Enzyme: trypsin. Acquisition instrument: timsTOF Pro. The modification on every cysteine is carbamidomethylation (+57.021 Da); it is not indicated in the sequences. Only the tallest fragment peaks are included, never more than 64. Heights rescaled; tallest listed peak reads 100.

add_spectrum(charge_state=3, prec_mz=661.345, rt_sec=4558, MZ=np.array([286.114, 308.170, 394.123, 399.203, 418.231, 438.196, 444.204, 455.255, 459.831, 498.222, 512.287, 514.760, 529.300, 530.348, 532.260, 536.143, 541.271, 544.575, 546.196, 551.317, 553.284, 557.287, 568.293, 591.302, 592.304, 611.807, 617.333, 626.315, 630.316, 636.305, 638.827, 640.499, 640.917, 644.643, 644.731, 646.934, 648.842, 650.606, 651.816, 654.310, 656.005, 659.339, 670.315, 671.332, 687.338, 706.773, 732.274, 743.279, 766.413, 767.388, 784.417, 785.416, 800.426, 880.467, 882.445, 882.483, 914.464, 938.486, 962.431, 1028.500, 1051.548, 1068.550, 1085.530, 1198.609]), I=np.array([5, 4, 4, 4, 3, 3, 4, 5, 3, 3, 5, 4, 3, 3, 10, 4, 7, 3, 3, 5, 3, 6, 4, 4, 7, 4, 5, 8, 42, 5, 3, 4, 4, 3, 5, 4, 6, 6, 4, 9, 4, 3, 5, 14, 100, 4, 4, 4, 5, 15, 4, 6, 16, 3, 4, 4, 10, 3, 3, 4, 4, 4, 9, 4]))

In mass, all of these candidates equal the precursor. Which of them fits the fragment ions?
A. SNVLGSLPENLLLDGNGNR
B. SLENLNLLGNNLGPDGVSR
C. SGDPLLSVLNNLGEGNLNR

Choose B, SLENLNLLGNNLGPDGVSR. Series b and y, matched ions: 0 for A, 13 for B and 1 for C.

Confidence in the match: 99%
Assigned peaks: 286.11 = internal GNN; 418.23 = y4; 444.20 = b4; 455.26 = internal NLNL; 514.76 = y10(2+); 557.29 = b5; 591.30 = y12-NH3(2+); 630.32 = y6; 654.31 = b6-NH3; 670.32 = y7-NH3; 671.33 = b6; 687.34 = y7; 766.41 = b7-H2O; 767.39 = b7-NH3; 784.42 = b7; 800.43 = y8; 880.47 = b8-NH3; 882.45 = y17-H2O(2+); 914.46 = y9; 1028.50 = y10; 1051.55 = b10-NH3; 1068.55 = b10; 1085.53 = y11; 1198.61 = y12